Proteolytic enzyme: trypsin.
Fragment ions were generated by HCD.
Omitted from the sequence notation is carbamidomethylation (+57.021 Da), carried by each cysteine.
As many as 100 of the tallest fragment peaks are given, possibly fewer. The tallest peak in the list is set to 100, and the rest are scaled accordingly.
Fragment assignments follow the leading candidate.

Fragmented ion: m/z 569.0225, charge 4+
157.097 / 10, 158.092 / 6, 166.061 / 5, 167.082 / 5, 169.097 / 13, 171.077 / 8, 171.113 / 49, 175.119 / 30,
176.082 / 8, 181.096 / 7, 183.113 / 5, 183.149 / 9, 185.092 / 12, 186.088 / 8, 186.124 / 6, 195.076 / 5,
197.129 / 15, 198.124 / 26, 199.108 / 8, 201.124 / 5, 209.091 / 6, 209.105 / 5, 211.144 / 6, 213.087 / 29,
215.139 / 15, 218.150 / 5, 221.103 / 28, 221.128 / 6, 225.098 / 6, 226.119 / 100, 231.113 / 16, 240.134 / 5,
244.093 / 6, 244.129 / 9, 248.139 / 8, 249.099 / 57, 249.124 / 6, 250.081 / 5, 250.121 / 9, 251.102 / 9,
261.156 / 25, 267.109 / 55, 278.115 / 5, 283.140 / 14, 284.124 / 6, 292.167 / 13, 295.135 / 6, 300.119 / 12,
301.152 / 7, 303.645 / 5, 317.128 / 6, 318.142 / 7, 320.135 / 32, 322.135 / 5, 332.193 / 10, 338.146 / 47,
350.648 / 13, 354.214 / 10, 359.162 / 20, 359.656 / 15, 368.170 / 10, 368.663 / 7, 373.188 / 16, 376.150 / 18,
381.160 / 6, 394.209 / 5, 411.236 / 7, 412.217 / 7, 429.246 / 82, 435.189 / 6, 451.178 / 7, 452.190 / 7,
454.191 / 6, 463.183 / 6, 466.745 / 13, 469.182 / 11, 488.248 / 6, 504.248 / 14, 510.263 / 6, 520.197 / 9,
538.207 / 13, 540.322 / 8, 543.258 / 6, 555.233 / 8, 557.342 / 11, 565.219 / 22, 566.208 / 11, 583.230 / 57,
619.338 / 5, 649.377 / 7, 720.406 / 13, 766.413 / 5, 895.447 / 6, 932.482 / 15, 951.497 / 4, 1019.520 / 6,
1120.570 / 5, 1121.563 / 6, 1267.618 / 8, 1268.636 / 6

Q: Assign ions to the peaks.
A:
261.156: y2+ +NK
332.193: y3+ +A
429.246: y4+ +P
557.342: y5+ +K
720.406: y6+ +Y
932.482: y8+ +PD
466.745: y8++
1019.520: y9+ +S
510.263: y9++
1120.570: y10+ +T
267.109: b2+ +EH
338.146: b3+ +A
469.182: b4+ +M
583.230: b5+ +N
244.129: y2-NH3+
411.236: y4-H2O+
412.217: y4-NH3+
249.099: b2-H2O+
320.135: b3-H2O+
451.178: b4-H2O+
565.219: b5-H2O+
566.208: b5-NH3+
555.233: a5+
283.140: internal-PAN
300.119: internal-SPD
317.128: internal-AMN
373.188: internal-PQF
376.150: internal-PDY
454.191: internal-HAMN
463.183: internal-SPDY
504.248: internal-PDYK

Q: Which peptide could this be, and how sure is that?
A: EHAMNPTPQFTSPDYKPANK
Chance of being right: 99%

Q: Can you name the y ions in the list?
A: y2, y3, y4, y5, y6, y8, y9 and y10.